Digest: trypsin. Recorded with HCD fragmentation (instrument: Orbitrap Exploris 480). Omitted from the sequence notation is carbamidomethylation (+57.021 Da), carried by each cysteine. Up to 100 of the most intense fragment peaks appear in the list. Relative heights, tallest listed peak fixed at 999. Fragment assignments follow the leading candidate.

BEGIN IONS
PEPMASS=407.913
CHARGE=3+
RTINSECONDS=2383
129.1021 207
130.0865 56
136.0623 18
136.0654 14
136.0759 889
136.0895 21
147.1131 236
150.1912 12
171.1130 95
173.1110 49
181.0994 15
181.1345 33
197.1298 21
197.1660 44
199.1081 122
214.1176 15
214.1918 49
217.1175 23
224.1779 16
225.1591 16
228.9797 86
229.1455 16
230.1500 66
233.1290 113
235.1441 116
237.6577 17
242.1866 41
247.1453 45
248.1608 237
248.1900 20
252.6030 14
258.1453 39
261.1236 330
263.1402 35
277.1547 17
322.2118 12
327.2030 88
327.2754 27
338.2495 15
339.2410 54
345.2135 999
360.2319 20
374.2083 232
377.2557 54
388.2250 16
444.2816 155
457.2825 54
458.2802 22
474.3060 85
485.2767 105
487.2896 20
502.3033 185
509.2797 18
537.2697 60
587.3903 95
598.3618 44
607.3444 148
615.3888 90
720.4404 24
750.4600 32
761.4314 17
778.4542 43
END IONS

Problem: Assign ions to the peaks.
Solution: 147.1131 is y1+ +K, 248.1608 is y2+ +T, 345.2135 is y3+ +P, 173.1110 is y3++, 444.2816 is y4+ +V, 607.3444 is y5+ +Y, 242.1866 is b2+ +KI, 339.2410 is b3+ +P, 502.3033 is b4+ +Y, 615.3888 is b5+ +I, 778.4542 is b6+ +Y, 129.1021 is y1-H2O+, 130.0865 is y1-NH3+, 230.1500 is y2-H2O+, 327.2030 is y3-H2O+, 224.1779 is b2-H2O+, 225.1591 is b2-NH3+, 322.2118 is b3-NH3+, 485.2767 is b4-NH3+, 598.3618 is b5-NH3+, 761.4314 is b6-NH3+, 214.1918 is a2+, 474.3060 is a4+, 587.3903 is a5+, 750.4600 is a6+, 171.1130 is int PT-CO, 181.0994 is int PT-H2O, 197.1298 is int VP, 199.1081 is int PT, 233.1290 is int PY-CO, 235.1441 is int YV-CO, 261.1236 is int PY, 263.1402 is int YV, 277.1547 is int YI, 374.2083 is int IPY, 487.2896 is int IPYI, 537.2697 is int PYIY, 136.0759 is immonium Y

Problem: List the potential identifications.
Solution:
1) KIPYIYVPTK, 0.99